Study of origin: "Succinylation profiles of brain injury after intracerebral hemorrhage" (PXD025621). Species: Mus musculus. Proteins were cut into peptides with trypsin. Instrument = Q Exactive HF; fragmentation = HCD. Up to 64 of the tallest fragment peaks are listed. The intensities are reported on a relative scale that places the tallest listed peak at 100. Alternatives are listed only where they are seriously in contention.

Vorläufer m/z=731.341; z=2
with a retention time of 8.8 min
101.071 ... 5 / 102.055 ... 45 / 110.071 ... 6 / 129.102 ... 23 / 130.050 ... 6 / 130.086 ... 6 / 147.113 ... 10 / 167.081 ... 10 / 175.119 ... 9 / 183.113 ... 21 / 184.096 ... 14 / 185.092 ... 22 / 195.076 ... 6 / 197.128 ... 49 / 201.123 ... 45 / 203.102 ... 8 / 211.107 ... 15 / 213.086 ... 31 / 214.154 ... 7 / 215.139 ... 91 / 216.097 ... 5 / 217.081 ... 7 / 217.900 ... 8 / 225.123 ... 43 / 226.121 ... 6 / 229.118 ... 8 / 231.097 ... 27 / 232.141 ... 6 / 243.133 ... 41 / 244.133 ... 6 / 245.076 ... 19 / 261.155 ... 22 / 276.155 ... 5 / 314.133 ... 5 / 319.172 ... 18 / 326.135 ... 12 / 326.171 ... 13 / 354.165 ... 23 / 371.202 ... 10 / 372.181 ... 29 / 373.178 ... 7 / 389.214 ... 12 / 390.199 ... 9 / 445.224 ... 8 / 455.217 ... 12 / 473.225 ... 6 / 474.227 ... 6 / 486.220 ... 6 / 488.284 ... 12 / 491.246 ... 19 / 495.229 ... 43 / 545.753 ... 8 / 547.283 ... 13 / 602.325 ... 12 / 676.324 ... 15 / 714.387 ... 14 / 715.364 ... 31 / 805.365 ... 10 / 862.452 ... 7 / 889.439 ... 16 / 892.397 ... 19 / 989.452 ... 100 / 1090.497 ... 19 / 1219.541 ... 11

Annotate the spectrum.
175.119 (y1), 232.141 (y2), 319.172 (y3), 547.283 (y4), 676.324 (y5), 805.365 (y6), 892.397 (y7), 989.452 (y8), 495.229 (y8^2+), 1090.497 (y9), 545.753 (y9^2+), 1219.541 (y10), 243.133 (b2), 473.225 (b4), 486.220 (y8-H2O^2+), 225.123 (b2-H2O), 354.165 (b3-H2O), 455.217 (b4-H2O), 102.055 (a1), 215.139 (a2), 167.081 (internal PS-H2O), 185.092 (internal PS), 203.102 (internal ET-CO), 213.086 (internal ET-H2O), 217.081 (internal SE), 231.097 (internal ET), 314.133 (internal PSE)

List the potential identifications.
1. ELETPSEEK[Succinyl]SGR (0.99)

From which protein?
Brevican core protein (Bcan, Q61361), residues 582 to 593.